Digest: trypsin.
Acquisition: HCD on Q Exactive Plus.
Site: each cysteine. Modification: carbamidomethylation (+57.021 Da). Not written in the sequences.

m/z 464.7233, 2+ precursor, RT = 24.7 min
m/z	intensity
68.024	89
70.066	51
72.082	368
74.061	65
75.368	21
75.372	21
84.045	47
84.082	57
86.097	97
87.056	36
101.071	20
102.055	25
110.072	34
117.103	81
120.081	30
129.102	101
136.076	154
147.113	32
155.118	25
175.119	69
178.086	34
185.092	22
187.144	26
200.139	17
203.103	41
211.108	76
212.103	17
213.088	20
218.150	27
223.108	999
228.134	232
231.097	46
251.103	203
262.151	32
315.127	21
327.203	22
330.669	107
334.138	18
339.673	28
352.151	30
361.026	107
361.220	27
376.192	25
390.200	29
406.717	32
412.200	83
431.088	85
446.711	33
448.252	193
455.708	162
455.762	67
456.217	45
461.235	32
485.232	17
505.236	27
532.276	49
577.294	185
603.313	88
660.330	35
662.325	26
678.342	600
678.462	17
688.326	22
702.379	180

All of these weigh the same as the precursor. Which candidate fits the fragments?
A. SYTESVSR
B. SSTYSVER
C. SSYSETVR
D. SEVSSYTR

SYTESVSR (A). Matches (b and y ions) = 9 for A, 1 for B, 1 for C and 1 for D.

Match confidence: 99%
Interpreted peaks: 72.082 imm V, 74.061 imm T, 84.045 imm E-H2O, 102.055 imm E, 136.076 imm Y, 175.119 y1, 203.103 int. TE-CO, 213.088 int. TE-H2O, 223.108 a2, 231.097 int. TE, 251.103 b2, 262.151 y2, 330.669 y6-H2O^2, 334.138 b3-H2O, 339.673 y6^2, 352.151 b3, 361.220 y3, 412.200 y7-H2O^2, 448.252 y4, 577.294 y5, 660.330 y6-H2O, 678.342 y6